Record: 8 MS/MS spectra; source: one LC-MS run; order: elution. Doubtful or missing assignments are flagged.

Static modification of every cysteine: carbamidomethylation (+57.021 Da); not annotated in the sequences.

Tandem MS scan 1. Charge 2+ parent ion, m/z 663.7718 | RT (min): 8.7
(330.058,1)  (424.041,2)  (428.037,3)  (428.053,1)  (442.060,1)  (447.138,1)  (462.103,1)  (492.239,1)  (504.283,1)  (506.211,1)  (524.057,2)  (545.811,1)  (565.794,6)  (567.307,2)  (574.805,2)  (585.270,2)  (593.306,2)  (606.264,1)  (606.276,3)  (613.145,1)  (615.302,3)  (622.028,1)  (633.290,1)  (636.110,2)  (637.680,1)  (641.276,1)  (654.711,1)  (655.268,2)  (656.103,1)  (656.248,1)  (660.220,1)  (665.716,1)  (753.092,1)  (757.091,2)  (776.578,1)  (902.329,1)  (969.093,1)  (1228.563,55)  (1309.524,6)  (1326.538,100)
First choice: S[Phospho]RSRS[Phospho]PAYSR, very low, 25%; alternatively SRS[Phospho]RS[Phospho]PAYSR, very low, 15%; alternatively S[Phospho]RS[Phospho]RSPAYSR, very low, 5%; alternatively SRSRS[Phospho]PAY[Phospho]SR, very low, 5%
These differ only in where the modification sits.
Identified fragments, taking the likeliest candidate:
(330.058,1) [?]  (424.041,2) [?]  (428.037,3) [?]  (428.053,1) [?]  (442.060,1) [?]  (447.138,1) [?]  (462.103,1) [?]  (492.239,1) [?]  (504.283,1) [?]  (506.211,1) [?]  (524.057,2) [?]  (545.811,1) [?]  (565.794,6) [?]  (567.307,2) [?]  (574.805,2) [?]  (585.270,2) [?]  (593.306,2) [y5]  (606.264,1) [?]  (606.276,3) [?]  (613.145,1) [?]  (615.302,3) [?]  (622.028,1) [?]  (633.290,1) [?]  (636.110,2) [?]  (637.680,1) [?]  (641.276,1) [?]  (654.711,1) [?]  (655.268,2) [precursor-NH3²⁺]  (656.103,1) [?]  (656.248,1) [?]  (660.220,1) [?]  (665.716,1) [?]  (753.092,1) [?]  (757.091,2) [?]  (776.578,1) [?]  (902.329,1) [b7]  (969.093,1) [?]  (1228.563,55) [?]  (1309.524,6) [?]  (1326.538,100) [precursor]

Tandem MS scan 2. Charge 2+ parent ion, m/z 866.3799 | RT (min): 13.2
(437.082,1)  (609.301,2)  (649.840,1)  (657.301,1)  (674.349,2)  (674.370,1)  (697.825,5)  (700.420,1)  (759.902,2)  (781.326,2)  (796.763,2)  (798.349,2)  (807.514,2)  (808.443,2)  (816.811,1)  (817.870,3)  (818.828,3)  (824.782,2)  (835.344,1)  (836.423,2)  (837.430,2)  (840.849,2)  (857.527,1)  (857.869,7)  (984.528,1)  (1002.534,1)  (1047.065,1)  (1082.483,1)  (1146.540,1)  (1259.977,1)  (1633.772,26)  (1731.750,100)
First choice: VAS[Phospho]PSQGQVGSSS[Phospho]PKR, low, 60%; alternatively VAS[Phospho]PSQGQVGSS[Phospho]SPKR, very low, 15%; alternatively VAS[Phospho]PSQGQVGS[Phospho]SSPKR, very low, 15%
These differ only in where the modification sits.
Identified fragments, taking the likeliest candidate:
(437.082,1) [?]  (609.301,2) [b7-H3PO4]  (649.840,1) [?]  (657.301,1) [?]  (674.349,2) [?]  (674.370,1) [?]  (697.825,5) [y13²⁺]  (700.420,1) [?]  (759.902,2) [?]  (781.326,2) [y14²⁺]  (796.763,2) [?]  (798.349,2) [y7]  (807.514,2) [?]  (808.443,2) [?]  (816.811,1) [?]  (817.870,3) [?]  (818.828,3) [?]  (824.782,2) [?]  (835.344,1) [b8]  (836.423,2) [b9-H3PO4]  (837.430,2) [?]  (840.849,2) [?]  (857.527,1) [?]  (857.869,7) [precursor-NH3²⁺]  (984.528,1) [y10-H3PO4]  (1002.534,1) [?]  (1047.065,1) [?]  (1082.483,1) [y10]  (1146.540,1) [?]  (1259.977,1) [?]  (1633.772,26) [?]  (1731.750,100) [precursor]

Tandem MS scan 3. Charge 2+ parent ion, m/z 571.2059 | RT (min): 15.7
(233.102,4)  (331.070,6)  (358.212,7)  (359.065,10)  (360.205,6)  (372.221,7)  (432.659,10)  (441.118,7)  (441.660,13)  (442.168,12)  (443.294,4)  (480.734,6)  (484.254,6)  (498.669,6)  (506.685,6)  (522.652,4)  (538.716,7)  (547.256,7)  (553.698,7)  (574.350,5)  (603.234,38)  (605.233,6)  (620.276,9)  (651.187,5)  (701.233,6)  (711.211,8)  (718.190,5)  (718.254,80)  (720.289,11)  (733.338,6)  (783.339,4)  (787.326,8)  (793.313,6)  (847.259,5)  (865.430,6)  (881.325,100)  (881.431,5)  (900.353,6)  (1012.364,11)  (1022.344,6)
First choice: EMYDY[Phospho]QGR, high, 99%
Identified fragments:
(233.102,4) [?]  (331.070,6) [int. DY[Phospho]-CO]  (358.212,7) [?]  (359.065,10) [int. DY[Phospho]]  (360.205,6) [y3]  (372.221,7) [?]  (432.659,10) [y6-NH3²⁺]  (441.118,7) [?]  (441.660,13) [?]  (442.168,12) [?]  (443.294,4) [?]  (480.734,6) [?]  (484.254,6) [?]  (498.669,6) [?]  (506.685,6) [y7²⁺]  (522.652,4) [?]  (538.716,7) [?]  (547.256,7) [?]  (553.698,7) [?]  (574.350,5) [?]  (603.234,38) [y4]  (605.233,6) [?]  (620.276,9) [?]  (651.187,5) [?]  (701.233,6) [y5-NH3]  (711.211,8) [?]  (718.190,5) [?]  (718.254,80) [y5]  (720.289,11) [?]  (733.338,6) [?]  (783.339,4) [?]  (787.326,8) [?]  (793.313,6) [?]  (847.259,5) [?]  (865.430,6) [?]  (881.325,100) [y6]  (881.431,5) [?]  (900.353,6) [?]  (1012.364,11) [y7]  (1022.344,6) [?]

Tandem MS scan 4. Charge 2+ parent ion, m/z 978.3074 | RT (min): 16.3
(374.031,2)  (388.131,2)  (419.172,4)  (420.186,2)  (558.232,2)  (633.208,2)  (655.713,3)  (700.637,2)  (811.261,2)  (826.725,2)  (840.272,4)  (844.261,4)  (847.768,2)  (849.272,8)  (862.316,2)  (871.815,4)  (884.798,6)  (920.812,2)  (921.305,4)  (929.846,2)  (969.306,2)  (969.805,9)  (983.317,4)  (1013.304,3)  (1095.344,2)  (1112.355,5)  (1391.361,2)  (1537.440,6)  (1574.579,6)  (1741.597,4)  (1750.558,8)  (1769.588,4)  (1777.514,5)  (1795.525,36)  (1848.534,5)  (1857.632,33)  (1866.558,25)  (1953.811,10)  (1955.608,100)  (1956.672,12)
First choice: QYHES[Phospho]EEES[Phospho]EEEEAA, medium, 65%; alternatively QY[Phospho]HESEEES[Phospho]EEEEAA, very low, 35%
These differ only in where the modification sits.
Identified fragments, taking the likeliest candidate:
(374.031,2) [?]  (388.131,2) [?]  (419.172,4) [y4]  (420.186,2) [?]  (558.232,2) [b4]  (633.208,2) [?]  (655.713,3) [b10-H3PO4²⁺]  (700.637,2) [?]  (811.261,2) [?]  (826.725,2) [?]  (840.272,4) [?]  (844.261,4) [y7]  (847.768,2) [?]  (849.272,8) [b13-H3PO4²⁺]  (862.316,2) [?]  (871.815,4) [?]  (884.798,6) [b14-H3PO4²⁺]  (920.812,2) [?]  (921.305,4) [?]  (929.846,2) [?]  (969.306,2) [precursor-H2O²⁺]  (969.805,9) [precursor-NH3²⁺]  (983.317,4) [b7]  (1013.304,3) [?]  (1095.344,2) [?]  (1112.355,5) [b8]  (1391.361,2) [b10-NH3]  (1537.440,6) [b11]  (1574.579,6) [?]  (1741.597,4) [?]  (1750.558,8) [?]  (1769.588,4) [?]  (1777.514,5) [b13-H2O]  (1795.525,36) [b13]  (1848.534,5) [b14-H2O]  (1857.632,33) [?]  (1866.558,25) [b14]  (1953.811,10) [?]  (1955.608,100) [precursor]  (1956.672,12) [?]

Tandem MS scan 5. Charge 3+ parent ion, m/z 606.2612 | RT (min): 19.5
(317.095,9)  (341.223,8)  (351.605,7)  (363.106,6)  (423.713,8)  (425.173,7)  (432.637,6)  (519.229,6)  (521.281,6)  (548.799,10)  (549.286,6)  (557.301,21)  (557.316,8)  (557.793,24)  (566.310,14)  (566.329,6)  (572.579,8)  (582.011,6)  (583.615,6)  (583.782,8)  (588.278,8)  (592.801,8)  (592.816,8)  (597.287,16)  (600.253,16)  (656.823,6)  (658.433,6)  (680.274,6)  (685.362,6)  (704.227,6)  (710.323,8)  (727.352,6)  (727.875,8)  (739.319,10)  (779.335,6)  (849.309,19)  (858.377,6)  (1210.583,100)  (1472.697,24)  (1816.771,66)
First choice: TY[Phospho]CQSGSLLNHNTNK, medium, 80%; alternatively T[Phospho]YCQSGSLLNHNTNK, very low, 10%
These differ only in where the modification sits.
Identified fragments, taking the likeliest candidate:
(317.095,9) [a2]  (341.223,8) [?]  (351.605,7) [?]  (363.106,6) [?]  (423.713,8) [?]  (425.173,7) [?]  (432.637,6) [?]  (519.229,6) [?]  (521.281,6) [?]  (548.799,10) [?]  (549.286,6) [y10²⁺]  (557.301,21) [?]  (557.316,8) [?]  (557.793,24) [?]  (566.310,14) [?]  (566.329,6) [?]  (572.579,8) [y14³⁺]  (582.011,6) [?]  (583.615,6) [?]  (583.782,8) [?]  (588.278,8) [?]  (592.801,8) [y11²⁺]  (592.816,8) [?]  (597.287,16) [?]  (600.253,16) [precursor-H2O³⁺]  (656.823,6) [y12²⁺]  (658.433,6) [?]  (680.274,6) [?]  (685.362,6) [?]  (704.227,6) [?]  (710.323,8) [y6-NH3]  (727.352,6) [y6]  (727.875,8) [?]  (739.319,10) [?]  (779.335,6) [?]  (849.309,19) [?]  (858.377,6) [y14²⁺]  (1210.583,100) [?]  (1472.697,24) [y13]  (1816.771,66) [precursor]

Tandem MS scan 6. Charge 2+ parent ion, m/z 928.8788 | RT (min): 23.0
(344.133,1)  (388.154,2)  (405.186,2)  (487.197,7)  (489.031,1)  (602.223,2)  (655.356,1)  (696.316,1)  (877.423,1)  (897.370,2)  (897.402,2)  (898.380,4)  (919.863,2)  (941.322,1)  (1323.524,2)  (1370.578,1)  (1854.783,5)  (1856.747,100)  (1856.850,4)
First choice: FQEEM[Oxidation]DTVMKDPY[Phospho]K, very low, 30%; alternatively FQEEMDTVM[Oxidation]KDPY[Phospho]K, very low, 25%
These differ only in where the modification sits.
Identified fragments, taking the likeliest candidate:
(344.133,1) [?]  (388.154,2) [b3-NH3]  (405.186,2) [?]  (487.197,7) [y3]  (489.031,1) [?]  (602.223,2) [y4]  (655.356,1) [?]  (696.316,1) [?]  (877.423,1) [?]  (897.370,2) [?]  (897.402,2) [?]  (898.380,4) [?]  (919.863,2) [precursor-H2O²⁺]  (941.322,1) [?]  (1323.524,2) [y10]  (1370.578,1) [b11]  (1854.783,5) [?]  (1856.747,100) [precursor]  (1856.850,4) [?]

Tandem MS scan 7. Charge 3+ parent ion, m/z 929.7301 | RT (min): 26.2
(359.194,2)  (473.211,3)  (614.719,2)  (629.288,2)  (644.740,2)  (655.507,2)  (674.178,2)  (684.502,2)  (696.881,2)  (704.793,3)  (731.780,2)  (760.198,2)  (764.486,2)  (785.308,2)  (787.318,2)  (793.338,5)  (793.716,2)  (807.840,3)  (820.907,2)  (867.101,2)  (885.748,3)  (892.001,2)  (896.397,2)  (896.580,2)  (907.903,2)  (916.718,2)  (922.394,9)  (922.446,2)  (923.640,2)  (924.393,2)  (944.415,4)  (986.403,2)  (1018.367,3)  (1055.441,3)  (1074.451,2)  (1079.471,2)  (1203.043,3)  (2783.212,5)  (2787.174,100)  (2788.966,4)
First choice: LPQQDHTTTTDSEMEEPY[Phospho]LQESK, very low, 35%; alternatively LPQQDHTTTTDSEMEEPYLQES[Phospho]K, very low, 25%
These differ only in where the modification sits.
Identified fragments, taking the likeliest candidate:
(359.194,2) [?]  (473.211,3) [?]  (614.719,2) [?]  (629.288,2) [?]  (644.740,2) [?]  (655.507,2) [?]  (674.178,2) [?]  (684.502,2) [?]  (696.881,2) [?]  (704.793,3) [?]  (731.780,2) [y11²⁺]  (760.198,2) [?]  (764.486,2) [?]  (785.308,2) [?]  (787.318,2) [?]  (793.338,5) [b14²⁺]  (793.716,2) [?]  (807.840,3) [?]  (820.907,2) [?]  (867.101,2) [?]  (885.748,3) [?]  (892.001,2) [?]  (896.397,2) [?]  (896.580,2) [?]  (907.903,2) [?]  (916.718,2) [?]  (922.394,9) [b16²⁺]  (922.446,2) [?]  (923.640,2) [?]  (924.393,2) [?]  (944.415,4) [y7]  (986.403,2) [?]  (1018.367,3) [?]  (1055.441,3) [y8-H2O]  (1074.451,2) [?]  (1079.471,2) [?]  (1203.043,3) [?]  (2783.212,5) [?]  (2787.174,100) [precursor]  (2788.966,4) [?]

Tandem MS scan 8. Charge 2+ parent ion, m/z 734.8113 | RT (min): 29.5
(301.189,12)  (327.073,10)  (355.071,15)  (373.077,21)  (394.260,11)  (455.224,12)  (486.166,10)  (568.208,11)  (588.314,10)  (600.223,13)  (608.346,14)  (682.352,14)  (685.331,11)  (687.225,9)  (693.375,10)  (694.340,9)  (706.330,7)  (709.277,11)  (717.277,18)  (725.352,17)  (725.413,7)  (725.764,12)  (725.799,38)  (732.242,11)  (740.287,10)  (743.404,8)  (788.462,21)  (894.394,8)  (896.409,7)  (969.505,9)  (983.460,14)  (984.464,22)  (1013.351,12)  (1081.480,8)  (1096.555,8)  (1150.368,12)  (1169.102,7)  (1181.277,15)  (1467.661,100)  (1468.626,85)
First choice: EY[Phospho]ISCQNTVFK, fairly high, 90%
Identified fragments:
(301.189,12) [?]  (327.073,10) [?]  (355.071,15) [b2-H2O]  (373.077,21) [b2]  (394.260,11) [?]  (455.224,12) [?]  (486.166,10) [b3]  (568.208,11) [?]  (588.314,10) [?]  (600.223,13) [?]  (608.346,14) [y5]  (682.352,14) [?]  (685.331,11) [?]  (687.225,9) [?]  (693.375,10) [?]  (694.340,9) [?]  (706.330,7) [?]  (709.277,11) [?]  (717.277,18) [?]  (725.352,17) [?]  (725.413,7) [?]  (725.764,12) [?]  (725.799,38) [precursor-H2O²⁺]  (732.242,11) [?]  (740.287,10) [?]  (743.404,8) [?]  (788.462,21) [?]  (894.394,8) [?]  (896.409,7) [?]  (969.505,9) [?]  (983.460,14) [y8]  (984.464,22) [?]  (1013.351,12) [?]  (1081.480,8) [?]  (1096.555,8) [y9]  (1150.368,12) [?]  (1169.102,7) [?]  (1181.277,15) [?]  (1467.661,100) [?]  (1468.626,85) [precursor]

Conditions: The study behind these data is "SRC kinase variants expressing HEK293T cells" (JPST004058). organism=Homo sapiens. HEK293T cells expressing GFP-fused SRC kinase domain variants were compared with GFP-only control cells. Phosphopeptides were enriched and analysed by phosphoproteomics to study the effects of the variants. Sample conditions: strain: HEK293T; material: cell lysate; extract: TiO2 phosphopeptide enrichment. The protease used was trypsin.